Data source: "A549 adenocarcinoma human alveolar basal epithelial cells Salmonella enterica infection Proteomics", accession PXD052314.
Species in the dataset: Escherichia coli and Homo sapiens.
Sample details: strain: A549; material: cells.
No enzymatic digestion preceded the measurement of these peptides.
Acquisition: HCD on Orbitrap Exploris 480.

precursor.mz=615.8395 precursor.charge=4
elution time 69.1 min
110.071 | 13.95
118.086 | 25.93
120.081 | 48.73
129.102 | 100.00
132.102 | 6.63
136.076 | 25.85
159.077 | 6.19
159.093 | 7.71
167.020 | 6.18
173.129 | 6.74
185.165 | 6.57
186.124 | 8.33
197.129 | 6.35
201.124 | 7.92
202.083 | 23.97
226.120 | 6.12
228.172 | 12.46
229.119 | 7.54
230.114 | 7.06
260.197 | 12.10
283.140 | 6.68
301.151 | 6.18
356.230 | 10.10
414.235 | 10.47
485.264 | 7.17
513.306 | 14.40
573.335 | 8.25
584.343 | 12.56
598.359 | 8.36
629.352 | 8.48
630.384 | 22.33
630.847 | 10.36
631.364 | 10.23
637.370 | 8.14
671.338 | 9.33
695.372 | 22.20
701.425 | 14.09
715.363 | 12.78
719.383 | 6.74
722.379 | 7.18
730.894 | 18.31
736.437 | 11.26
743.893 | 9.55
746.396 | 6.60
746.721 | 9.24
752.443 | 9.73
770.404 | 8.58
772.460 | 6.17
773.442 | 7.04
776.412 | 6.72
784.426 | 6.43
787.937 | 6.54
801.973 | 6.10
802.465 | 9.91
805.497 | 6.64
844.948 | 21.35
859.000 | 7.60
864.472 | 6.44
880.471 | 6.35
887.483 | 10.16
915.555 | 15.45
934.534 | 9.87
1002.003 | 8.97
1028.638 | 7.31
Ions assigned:
118.086 → y1 +V
630.384 → y6
701.425 → y7 +A
772.460 → y8 +A
887.483 → y9 +D
228.172 → b2 +VK
356.230 → b3 +Q
598.359 → b5 +IE
630.847 → b11^2
695.372 → b12^2 +E
730.894 → b13^2 +A
844.948 → b15^2 +LD
880.471 → b16^2 +A
1002.003 → b19^2 +AGD
722.379 → b13-NH3^2
301.151 → internal GDK
414.235 → internal GDKL
120.081 → imm(F)
Proposed sequence: VKQIESKTAFQEALDAAGDKLVV - near certain, 99%
PTMs: none
Elemental formula: C109H182N28O36
Error: +0.7 ppm
Intensity explained: 34%
Bonds covered: 12 of 22
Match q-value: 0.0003
Protein's organism: Homo sapiens